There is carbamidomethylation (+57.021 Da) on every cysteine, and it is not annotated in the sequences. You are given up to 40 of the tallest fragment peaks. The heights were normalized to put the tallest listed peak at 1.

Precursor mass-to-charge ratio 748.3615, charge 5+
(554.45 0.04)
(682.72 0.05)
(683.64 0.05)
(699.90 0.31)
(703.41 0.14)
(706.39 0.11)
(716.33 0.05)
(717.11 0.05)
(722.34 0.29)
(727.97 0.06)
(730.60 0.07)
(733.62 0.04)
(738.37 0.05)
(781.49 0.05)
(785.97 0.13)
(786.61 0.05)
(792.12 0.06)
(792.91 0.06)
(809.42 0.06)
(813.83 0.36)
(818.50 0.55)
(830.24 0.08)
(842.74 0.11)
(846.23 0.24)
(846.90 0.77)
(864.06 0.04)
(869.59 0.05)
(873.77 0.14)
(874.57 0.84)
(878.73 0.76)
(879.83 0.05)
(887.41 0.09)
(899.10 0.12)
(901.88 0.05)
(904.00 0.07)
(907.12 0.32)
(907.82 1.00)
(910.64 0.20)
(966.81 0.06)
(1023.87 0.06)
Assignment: no confident match

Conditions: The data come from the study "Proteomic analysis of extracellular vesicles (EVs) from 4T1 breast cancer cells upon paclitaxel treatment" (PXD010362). The origin of the sample is Mus musculus. The sample: strain: 4T1; material: extracellular vesicles; treatment: paclitaxel; time: 72 h; medium: EV-depleted medium with 5% FBS. The measurements were made on LTQ Orbitrap Elite. The fragment scans are low resolution (about ±0.5 m/z).